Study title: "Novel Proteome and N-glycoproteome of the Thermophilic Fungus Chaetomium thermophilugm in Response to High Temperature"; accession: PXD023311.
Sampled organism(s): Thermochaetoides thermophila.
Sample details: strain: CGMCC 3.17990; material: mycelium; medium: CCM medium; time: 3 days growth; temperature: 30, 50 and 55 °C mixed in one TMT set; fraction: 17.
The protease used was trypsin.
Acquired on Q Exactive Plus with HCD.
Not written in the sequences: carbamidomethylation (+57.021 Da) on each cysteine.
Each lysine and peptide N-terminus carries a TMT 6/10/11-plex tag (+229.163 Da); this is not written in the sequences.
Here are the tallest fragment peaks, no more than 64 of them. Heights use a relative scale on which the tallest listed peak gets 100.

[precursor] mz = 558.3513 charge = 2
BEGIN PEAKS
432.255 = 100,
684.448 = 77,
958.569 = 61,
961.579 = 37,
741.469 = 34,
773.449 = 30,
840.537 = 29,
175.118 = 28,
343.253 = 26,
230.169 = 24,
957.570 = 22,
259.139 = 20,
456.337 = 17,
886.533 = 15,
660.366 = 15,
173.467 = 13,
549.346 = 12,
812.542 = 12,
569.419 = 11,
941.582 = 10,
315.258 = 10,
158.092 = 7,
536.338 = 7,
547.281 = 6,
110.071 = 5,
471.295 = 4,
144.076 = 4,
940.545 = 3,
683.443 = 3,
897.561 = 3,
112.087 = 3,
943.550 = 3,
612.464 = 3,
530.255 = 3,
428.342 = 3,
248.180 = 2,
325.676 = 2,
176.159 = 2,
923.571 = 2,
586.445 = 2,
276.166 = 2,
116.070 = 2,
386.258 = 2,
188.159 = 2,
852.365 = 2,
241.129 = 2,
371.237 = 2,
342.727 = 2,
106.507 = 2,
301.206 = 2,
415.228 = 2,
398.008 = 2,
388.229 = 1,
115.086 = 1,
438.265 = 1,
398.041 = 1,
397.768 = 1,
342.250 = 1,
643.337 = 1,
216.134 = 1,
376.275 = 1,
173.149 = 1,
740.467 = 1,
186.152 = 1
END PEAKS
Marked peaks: y1 +R = 175.118 | y2 +T = 276.166 | y4 +GV = 432.255 | y5 +D = 547.281 | y6 +L = 660.366 | y7 +I = 773.449 | b1 +L = 343.253 | b2 +I = 456.337 | b3 +L = 569.419 | b4 +D = 684.448 | b5 +G = 741.469 | b6 +V = 840.537 | b7 +T = 941.582 | y1-NH3 = 158.092 | y2-NH3 = 259.139 | y4-NH3 = 415.228 | y5-NH3 = 530.255 | y6-NH3 = 643.337 | b7-H2O = 923.571 | a1 = 315.258 | a2 = 428.342 | a6 = 812.542 | p-H2O++ = 549.346 | imm. R-NH3 = 112.087 | tag ion = 230.169
ID: LILDGVTR
Confidence: 99%
Also possible: n/a
Mods: only the fixed ones
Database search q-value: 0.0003
Protein: Branched-chain-amino-acid aminotransferase (CTHT_0062930, G0SE93)
Position in protein: 307-314
Organism: Chaetomium thermophilum
Neutral mass: 1114.688 Da
Stretches of unproven order: none